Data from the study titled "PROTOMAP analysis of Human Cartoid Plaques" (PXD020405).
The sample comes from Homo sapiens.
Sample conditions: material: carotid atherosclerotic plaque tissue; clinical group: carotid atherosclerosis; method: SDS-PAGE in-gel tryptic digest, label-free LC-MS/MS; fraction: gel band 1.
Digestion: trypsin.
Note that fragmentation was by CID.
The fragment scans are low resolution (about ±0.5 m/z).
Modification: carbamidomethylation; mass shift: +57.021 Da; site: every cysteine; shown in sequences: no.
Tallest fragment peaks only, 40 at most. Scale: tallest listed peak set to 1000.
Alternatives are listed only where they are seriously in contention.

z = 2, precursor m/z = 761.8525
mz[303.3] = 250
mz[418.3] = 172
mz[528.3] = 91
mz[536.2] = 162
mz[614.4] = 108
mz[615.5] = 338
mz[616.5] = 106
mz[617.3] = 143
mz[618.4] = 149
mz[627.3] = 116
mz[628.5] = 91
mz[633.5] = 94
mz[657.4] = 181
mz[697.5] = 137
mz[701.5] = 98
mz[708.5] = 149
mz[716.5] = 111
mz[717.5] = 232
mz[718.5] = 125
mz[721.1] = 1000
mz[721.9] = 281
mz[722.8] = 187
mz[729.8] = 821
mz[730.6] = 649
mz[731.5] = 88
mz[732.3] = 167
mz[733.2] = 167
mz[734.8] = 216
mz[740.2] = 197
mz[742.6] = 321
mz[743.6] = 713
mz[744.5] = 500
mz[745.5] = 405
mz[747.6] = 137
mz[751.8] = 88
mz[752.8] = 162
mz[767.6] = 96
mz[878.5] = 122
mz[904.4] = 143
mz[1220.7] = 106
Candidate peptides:
1. EQQCVIM[Oxidation]AEN[Deamidated]RK, 85%
2. something else, 15%
Elemental formula: C60H103N19O23S2
Matched intensity: 16%
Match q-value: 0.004
Observed mass: 1521.690 Da
Stretches of unproven order: Q3-V5, I6-M7, A8-E9, R11-K12
Interpreted peaks: 303.3 [y2] | 418.3 [y3] | 752.8 [p-H2O++] | 618.4 [y5] | 617.3 [a5] | 697.5 [y11++] | 878.5 [y7] | 627.3 [b5-H2O] | 1220.7 [b10] | 633.5 [y10++] | 528.3 [b4-H2O]